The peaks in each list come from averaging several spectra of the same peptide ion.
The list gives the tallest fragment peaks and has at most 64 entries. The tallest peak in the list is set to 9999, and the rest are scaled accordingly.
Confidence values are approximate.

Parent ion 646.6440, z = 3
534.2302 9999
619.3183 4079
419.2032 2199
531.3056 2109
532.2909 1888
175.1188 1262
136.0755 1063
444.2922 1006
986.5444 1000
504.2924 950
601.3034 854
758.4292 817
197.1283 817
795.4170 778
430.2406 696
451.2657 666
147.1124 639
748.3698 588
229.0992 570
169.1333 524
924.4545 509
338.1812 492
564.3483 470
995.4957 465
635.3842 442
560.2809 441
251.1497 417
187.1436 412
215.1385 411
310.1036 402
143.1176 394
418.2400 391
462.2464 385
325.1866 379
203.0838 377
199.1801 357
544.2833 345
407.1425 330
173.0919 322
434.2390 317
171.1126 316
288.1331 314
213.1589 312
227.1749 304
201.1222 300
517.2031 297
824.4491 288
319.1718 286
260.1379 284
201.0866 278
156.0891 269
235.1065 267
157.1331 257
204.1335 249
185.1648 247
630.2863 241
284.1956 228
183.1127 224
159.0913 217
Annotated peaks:
  175.12 y1
  338.18 y2
  451.27 y3
  564.35 y4
  635.38 y5
  795.42 y6
  924.45 y7
  995.50 y8
  288.13 b2
  434.24 y3-NH3
  260.14 a2
  136.08 immonium Y
  159.09 immonium W
Shortlist: {"TWQDNGGALAEC[Carbamidomethyl]AILYR": "99%"}
PTMs: carbamidomethylation on C12 | Elemental formula: C84H128N24O27S | Calculated monoisotopic mass: 1936.9101 Da | Order taken from the database: T1-W2, Q3-L9

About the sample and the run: This one is from Escherichia coli. Fragmentation was carried out by HCD.